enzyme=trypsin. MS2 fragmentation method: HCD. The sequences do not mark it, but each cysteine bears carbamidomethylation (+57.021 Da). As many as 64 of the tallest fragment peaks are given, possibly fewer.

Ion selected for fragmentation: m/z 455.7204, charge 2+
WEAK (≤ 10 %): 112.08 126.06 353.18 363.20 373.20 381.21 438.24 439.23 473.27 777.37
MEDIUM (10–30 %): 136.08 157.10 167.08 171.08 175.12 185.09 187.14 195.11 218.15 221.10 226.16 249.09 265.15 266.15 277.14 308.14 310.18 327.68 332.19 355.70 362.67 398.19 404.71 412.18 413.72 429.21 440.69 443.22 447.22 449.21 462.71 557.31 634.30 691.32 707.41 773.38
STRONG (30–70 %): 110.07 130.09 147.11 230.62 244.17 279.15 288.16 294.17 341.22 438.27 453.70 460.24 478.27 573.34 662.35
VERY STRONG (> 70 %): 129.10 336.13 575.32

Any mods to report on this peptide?
Yes, it is modified: oxidation on M1.

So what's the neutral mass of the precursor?
Neutral mass: 909.426 Da; formula: (m/z − 1.00728) × 2.

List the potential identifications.
M[Oxidation]TSPPAYK
Confidence in the match: 99%

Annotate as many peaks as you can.
| m/z | ion |
|---|---|
| 147.11 | y1 |
| 310.18 | y2 |
| 381.21 | y3 |
| 478.27 | y4 |
| 575.32 | y5 |
| 288.16 | y5^2 |
| 662.35 | y6 |
| 249.09 | b2 |
| 129.10 | y1-18 |
| 130.09 | y1-17 |
| 373.20 | y7-18^2 |
| 185.09 | b2-64 |
| 221.10 | a2 |
| 266.15 | internal-PPA |
| 353.18 | internal-SPPA |
| 429.21 | internal-PPAY |
| 136.08 | imm(Y) |